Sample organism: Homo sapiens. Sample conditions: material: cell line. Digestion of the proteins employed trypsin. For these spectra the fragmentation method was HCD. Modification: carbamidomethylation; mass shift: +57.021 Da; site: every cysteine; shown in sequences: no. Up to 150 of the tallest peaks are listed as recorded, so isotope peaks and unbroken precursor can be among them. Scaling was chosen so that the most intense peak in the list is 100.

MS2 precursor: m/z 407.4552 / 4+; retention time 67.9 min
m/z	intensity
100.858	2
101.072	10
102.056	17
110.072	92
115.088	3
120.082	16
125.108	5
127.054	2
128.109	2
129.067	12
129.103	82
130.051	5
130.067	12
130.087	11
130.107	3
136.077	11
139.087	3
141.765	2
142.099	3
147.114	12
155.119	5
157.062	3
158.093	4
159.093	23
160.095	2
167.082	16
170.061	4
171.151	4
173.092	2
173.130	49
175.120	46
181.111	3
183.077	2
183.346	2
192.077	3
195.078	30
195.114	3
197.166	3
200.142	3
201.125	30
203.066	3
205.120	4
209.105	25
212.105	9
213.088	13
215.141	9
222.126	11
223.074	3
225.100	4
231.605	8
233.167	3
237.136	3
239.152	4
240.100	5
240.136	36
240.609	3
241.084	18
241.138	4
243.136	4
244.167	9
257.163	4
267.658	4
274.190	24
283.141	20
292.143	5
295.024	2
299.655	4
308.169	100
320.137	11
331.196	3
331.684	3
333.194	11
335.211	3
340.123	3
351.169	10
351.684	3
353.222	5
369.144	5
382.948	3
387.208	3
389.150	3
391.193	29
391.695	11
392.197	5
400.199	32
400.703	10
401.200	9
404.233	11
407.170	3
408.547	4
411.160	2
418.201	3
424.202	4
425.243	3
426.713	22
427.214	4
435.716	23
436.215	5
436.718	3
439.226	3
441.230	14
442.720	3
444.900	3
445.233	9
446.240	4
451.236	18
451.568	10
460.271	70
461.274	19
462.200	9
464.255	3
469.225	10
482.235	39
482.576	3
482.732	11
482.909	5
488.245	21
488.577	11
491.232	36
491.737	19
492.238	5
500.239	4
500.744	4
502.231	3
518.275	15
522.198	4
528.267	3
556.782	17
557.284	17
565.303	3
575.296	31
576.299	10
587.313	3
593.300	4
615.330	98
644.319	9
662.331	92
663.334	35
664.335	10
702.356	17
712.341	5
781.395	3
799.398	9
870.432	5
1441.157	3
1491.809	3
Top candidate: EEQKLEAHSDWVR
Estimated probability: 99%
Runners-up: none close
Formula: C70H107N21O24
Calculated monoisotopic mass: 1625.7798 Da
Source protein: Protein SEC13 homolog (SEC13, P55735)
Location: 204-216
Precursor neutral mass: 1625.792 Da
Fragment assignments: 175.12 is y1; 274.19 is y2; 460.27 is y3; 575.30 is y4; 662.33 is y5; 799.40 is y6; 400.20 is y6++; 870.43 is y7; 435.72 is y7++; 500.24 is y8++; 556.78 is y9++; 158.09 is y1-NH3; 257.16 is y2-NH3; 222.13 is y3-NH3++; 557.28 is y4-H2O; 644.32 is y5-H2O; 391.19 is y6-H2O++; 426.71 is y7-H2O++; 491.23 is y8-H2O++; 241.08 is b2-H2O; 369.14 is b3-H2O; 102.06 is a1; 389.15 is int SDW; 451.24 is int LEAH; 101.07 is Imm-Q; 110.07 is Imm-H; 159.09 is Imm-W; 160.10 is Imm-W 13C; 391.70 is y6-H2O++ 13C; 392.20 is y6-H2O++ 13C2; 400.70 is y6++ 13C; 427.21 is y7-H2O++ 13C; 436.22 is y7++ 13C; 436.72 is y7++ 13C2; 461.27 is y3 13C; 491.74 is y8-H2O++ 13C; 492.24 is y8-H2O++ 13C2; 500.74 is y8++ 13C; 576.30 is y4 13C; 663.33 is y5 13C; 664.34 is y5 13C2